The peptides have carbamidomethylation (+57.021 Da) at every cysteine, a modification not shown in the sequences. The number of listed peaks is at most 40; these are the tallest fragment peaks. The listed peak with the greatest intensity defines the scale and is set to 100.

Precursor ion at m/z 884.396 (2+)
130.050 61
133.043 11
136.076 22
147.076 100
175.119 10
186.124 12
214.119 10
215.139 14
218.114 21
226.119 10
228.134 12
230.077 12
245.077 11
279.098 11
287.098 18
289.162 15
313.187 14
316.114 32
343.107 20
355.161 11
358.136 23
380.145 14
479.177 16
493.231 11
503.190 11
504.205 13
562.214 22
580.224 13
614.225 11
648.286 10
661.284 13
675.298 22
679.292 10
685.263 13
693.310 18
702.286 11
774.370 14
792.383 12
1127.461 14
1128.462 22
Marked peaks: 147.076 [y1] | 218.114 [y2] | 504.205 [y5] | 215.139 [b2] | 493.231 [b4] | 693.310 [b6] | 792.383 [b7] | 130.050 [y1-NH3] | 675.298 [b6-H2O] | 774.370 [b7-H2O] | 228.134 [internal-VQ] | 230.077 [internal-ND] | 245.077 [internal-DE] | 279.098 [internal-YD] | 287.098 [internal-NDG] | 316.114 [internal-DEA] | 358.136 [internal-NDGA] | 380.145 [internal-TYD] | 479.177 [internal-YDEA] | 503.190 [internal-CLND] | 133.043 [immonium C(cam)] | 136.076 [immonium Y]
Suggested sequence: LTYDEAVQACLNDGAQ (90%)
PTMs: only the fixed ones
Formula: C73H114N20O29S
Monoisotopic mass: 1766.7781 Da
Intensity explained: 66%
Backbone bonds with an ion: 7 of 15
From protein: Hyaluronan and proteoglycan link protein 1 (HAPLN1, P10915)
Protein's organism: Homo sapiens
Order taken from the database: L1-T2, Y3-D4, E5-A6, Q8-L11, N12-G14

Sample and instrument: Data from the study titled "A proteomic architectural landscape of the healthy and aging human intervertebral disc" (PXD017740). The sample was obtained from Homo sapiens. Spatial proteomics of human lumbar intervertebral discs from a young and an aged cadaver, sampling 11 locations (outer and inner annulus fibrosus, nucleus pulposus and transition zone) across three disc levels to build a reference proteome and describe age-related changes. Sample details: material: intervertebral disc; extract: 4M guanidine hydrochloride extract, tryptic peptides; fraction: high pH reversed-phase fraction 2. Digestion protease: trypsin. Data were collected with HCD fragmentation on Orbitrap Fusion Lumos.